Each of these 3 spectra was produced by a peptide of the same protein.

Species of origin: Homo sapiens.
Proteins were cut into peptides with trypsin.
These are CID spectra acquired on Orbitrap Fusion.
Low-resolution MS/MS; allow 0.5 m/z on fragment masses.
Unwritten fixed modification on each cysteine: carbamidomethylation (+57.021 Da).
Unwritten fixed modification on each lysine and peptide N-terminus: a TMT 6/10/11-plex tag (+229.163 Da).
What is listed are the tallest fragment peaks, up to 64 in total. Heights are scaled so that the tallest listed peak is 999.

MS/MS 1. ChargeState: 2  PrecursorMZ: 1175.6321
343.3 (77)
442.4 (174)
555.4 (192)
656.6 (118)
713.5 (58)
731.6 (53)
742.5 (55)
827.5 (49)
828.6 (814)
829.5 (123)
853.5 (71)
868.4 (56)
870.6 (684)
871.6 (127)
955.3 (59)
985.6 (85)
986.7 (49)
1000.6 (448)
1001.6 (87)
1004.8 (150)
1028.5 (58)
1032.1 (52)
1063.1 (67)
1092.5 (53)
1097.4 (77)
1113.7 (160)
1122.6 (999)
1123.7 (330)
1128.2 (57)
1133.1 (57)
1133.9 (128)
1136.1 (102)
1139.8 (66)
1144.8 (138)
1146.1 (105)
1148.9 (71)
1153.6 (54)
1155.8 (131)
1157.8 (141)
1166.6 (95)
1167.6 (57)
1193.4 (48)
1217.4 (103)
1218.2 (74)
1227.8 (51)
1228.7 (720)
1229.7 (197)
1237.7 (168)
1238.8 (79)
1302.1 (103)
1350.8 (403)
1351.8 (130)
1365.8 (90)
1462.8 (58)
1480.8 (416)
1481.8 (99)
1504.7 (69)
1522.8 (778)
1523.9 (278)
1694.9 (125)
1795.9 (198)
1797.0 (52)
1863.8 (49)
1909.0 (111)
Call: IVITGDGDIDHDQALAQAIR
Confidence in the match: almost certain
Peak labels: 742.5 is y7; 870.6 is y8; 985.6 is y9; 1122.6 is y10; 1237.7 is y11; 1350.8 is y12; 1522.8 is y14; 1694.9 is y16; 1795.9 is y17; 1909.0 is y18; 955.3 is y18(2+); 1004.8 is y19(2+); 343.3 is b1; 442.4 is b2; 555.4 is b3; 656.6 is b4; 713.5 is b5; 828.6 is b6; 1000.6 is b8; 1113.7 is b9; 1228.7 is b10; 1365.8 is b11; 1480.8 is b12; 1032.1 is b18(2+); 853.5 is y8-17; 1504.7 is y14-18; 1462.8 is b12-18; 1166.6 is precursor-18(2+); 829.5 is b6 13C; 871.6 is y8 13C; 986.7 is y9 13C; 1001.6 is b8 13C; 1123.7 is y10 13C; 1229.7 is b10 13C; 1238.8 is y11 13C; 1351.8 is y12 13C; 1481.8 is b12 13C; 1523.9 is y14 13C; 1797.0 is y17 13C

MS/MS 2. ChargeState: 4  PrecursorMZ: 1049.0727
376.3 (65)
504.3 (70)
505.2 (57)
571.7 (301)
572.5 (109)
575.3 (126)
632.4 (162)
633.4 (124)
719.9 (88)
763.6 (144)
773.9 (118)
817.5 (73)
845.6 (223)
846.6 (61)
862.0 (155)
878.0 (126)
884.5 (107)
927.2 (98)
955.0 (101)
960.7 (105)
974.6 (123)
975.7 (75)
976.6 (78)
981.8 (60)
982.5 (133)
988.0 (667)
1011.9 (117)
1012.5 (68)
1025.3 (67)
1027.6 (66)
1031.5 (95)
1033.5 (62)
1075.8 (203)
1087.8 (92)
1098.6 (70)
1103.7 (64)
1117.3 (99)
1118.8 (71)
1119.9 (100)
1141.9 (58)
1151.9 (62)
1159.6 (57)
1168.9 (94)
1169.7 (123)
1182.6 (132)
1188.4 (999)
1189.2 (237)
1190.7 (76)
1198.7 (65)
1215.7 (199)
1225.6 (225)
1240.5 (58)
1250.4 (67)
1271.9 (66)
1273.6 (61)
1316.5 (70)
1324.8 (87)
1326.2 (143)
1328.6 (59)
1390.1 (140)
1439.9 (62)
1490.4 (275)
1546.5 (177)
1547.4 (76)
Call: VVEREEAVPEASPVTQAGASVITVETVIQENVGAQK
Confidence in the match: almost certain
Peak labels: 376.3 is y1; 504.3 is y2; 575.3 is y3; 632.4 is y4; 845.6 is y6; 974.6 is y7; 1215.7 is y9; 571.7 is b8(2+); 719.9 is b11(2+); 763.6 is b12(2+); 1011.9 is b17(2+); 1075.8 is b19(2+); 1168.9 is b21(2+); 1225.6 is b22(2+); 1390.1 is b25(2+); 1546.5 is b28(2+); 1198.7 is y9-17; 1159.6 is b21-18(2+); 846.6 is y6 13C; 975.7 is y7 13C

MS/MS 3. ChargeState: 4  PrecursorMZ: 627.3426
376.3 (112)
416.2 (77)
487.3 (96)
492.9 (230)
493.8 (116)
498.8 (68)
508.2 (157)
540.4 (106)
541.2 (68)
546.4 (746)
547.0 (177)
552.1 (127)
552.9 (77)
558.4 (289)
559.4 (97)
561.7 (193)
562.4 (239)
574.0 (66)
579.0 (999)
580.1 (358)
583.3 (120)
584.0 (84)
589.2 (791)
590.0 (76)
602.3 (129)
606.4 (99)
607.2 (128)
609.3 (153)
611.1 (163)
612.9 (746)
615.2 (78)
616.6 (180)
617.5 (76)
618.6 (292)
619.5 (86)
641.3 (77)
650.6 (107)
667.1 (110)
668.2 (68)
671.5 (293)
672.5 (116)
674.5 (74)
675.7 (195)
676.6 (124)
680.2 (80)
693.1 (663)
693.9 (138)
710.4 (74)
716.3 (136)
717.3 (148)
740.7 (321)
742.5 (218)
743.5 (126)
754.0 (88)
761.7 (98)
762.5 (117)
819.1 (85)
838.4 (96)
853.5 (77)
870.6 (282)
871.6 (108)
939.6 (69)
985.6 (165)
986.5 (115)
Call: RIVITGDGDIDHDQALAQAIR
Confidence in the match: almost certain
Peak labels: 487.3 is y4; 558.4 is y5; 671.5 is y6; 742.5 is y7; 870.6 is y8; 985.6 is y9; 492.9 is b7(2+); 579.0 is b9(2+); 693.1 is b11(2+); 761.7 is b12(2+); 819.1 is b13(2+); 546.4 is b13(3+); 589.2 is b14(3+); 612.9 is b15(3+); 740.7 is b19(3+); 853.5 is y8-17; 559.4 is y5 13C; 672.5 is y6 13C; 743.5 is y7 13C; 871.6 is y8 13C; 986.5 is y9 13C

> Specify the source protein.
Band 4.1-like protein 2 (EPB41L2, O43491).

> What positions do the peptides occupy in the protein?
VVEREEAVPEASPVTQAGASVITVETVIQENVGAQK (787-822), RIVITGDGDIDHDQALAQAIR (957-977), IVITGDGDIDHDQALAQAIR (958-977).

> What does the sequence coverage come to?
57/1005 residues (6%).